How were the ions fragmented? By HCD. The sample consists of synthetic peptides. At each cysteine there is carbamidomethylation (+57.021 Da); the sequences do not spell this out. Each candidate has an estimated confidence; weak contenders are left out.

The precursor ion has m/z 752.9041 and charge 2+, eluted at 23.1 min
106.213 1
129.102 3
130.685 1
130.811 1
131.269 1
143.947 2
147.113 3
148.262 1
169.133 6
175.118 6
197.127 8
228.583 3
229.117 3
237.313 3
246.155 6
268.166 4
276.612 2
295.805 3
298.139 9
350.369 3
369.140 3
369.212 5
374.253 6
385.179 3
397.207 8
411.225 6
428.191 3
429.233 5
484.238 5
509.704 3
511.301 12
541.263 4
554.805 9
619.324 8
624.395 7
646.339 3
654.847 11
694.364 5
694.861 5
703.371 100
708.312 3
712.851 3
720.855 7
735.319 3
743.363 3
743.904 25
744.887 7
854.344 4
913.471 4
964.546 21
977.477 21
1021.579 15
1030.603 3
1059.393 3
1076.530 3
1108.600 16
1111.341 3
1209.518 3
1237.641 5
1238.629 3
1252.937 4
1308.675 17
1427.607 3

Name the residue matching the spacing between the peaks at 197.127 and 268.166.
They sit 71.039 apart, and that matches alanine (A) (residue mass 71.037).

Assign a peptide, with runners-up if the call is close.
VPAESGPGWLHKAR (very strong, 99%)

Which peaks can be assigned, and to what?
703.371  y13²⁺
743.904  prec-H2O²⁺
964.546  y8
1308.675  y12
1108.600  y10
1021.579  y9
511.301  y4
654.847  y12²⁺
298.139  internal-PAE
554.805  y10²⁺
397.207  b4
197.127  b2
619.324  y11²⁺
624.395  y5
175.118  y1
169.133  a2
246.155  y2
374.253  y3
1237.641  y11
369.212  a4
694.861  y13-NH3²⁺
694.364  y13-H2O²⁺
484.238  b5
541.263  b6
268.166  b3
646.339  y12-NH3²⁺

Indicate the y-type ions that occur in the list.
y1, y2, y3, y4, y5, y8, y9, y10, y11, y12 and y13.

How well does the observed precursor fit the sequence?
The expected m/z is 752.9046, making the error -0.7 ppm.